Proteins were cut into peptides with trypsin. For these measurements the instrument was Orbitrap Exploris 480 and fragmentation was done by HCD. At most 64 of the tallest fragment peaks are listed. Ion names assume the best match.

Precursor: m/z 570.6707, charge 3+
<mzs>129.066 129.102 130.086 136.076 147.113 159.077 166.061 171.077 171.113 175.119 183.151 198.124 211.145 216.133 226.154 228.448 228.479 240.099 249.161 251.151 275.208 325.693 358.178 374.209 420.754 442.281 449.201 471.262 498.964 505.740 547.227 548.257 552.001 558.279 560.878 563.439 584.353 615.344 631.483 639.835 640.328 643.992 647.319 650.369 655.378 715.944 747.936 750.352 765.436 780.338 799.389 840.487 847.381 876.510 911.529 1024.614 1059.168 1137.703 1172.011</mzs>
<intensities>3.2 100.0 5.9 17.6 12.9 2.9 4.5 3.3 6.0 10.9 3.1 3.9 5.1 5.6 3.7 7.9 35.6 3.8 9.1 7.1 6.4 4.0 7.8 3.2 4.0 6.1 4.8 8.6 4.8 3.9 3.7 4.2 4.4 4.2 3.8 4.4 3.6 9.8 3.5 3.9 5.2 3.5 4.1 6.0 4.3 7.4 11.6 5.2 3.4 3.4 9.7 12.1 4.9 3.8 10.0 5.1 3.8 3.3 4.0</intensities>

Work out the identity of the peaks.
ion	m/z
y(1)-H2O+	129.102
y(1)-NH3+	130.086
y(1)+	147.113
b(2)-H2O+	198.124
b(2)+	216.133
y(2)+	275.208
y(7)++	420.754
y(13)+++	498.964
y(5)+	615.344
y(13)-CH4SO++	715.944
y(13)++	747.936
y(7)+	840.487
y(8)+	911.529
y(9)+	1024.614
y(10)+	1137.703

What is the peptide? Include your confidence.
- SKPLM[Oxidation]LIAPKPQDKK	confident, 99%